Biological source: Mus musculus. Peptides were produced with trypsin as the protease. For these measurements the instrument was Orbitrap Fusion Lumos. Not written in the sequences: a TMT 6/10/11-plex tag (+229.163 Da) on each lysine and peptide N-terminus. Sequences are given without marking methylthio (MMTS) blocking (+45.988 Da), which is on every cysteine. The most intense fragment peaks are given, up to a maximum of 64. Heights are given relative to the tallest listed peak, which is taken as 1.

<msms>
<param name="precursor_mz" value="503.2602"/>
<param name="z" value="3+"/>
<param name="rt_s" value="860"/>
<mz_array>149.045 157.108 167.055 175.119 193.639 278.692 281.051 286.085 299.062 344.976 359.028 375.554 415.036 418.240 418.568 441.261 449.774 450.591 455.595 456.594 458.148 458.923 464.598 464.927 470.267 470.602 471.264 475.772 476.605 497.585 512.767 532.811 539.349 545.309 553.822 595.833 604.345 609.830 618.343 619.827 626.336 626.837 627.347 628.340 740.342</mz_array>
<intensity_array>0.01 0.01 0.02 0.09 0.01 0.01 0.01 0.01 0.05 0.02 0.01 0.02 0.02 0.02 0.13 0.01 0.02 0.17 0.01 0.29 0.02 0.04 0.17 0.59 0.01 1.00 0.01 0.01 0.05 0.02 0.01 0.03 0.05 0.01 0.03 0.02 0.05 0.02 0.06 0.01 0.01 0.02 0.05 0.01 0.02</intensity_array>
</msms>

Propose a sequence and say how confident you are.
RLGPGGGGS[Phospho]RER 0.99

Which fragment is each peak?
157.108 y1-H2O, 175.119 y1, 193.639 b1^2+, 278.692 b3^2+, 441.261 b8^2+, 470.602 parent-H3PO4^3+, 475.772 b9-H3PO4^2+, 497.585 parent-NH3^3+, 512.767 y11-H3PO4^2+, 539.349 b3-NH3, 553.822 b10-H3PO4^2+, 618.343 b11-H3PO4^2+

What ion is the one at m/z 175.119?
At m/z 175.119: y1, corresponding to the last residue (R), charge 1+.

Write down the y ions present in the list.
y1.

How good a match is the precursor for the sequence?
The expected m/z is 503.2613, making the error -2.1 ppm.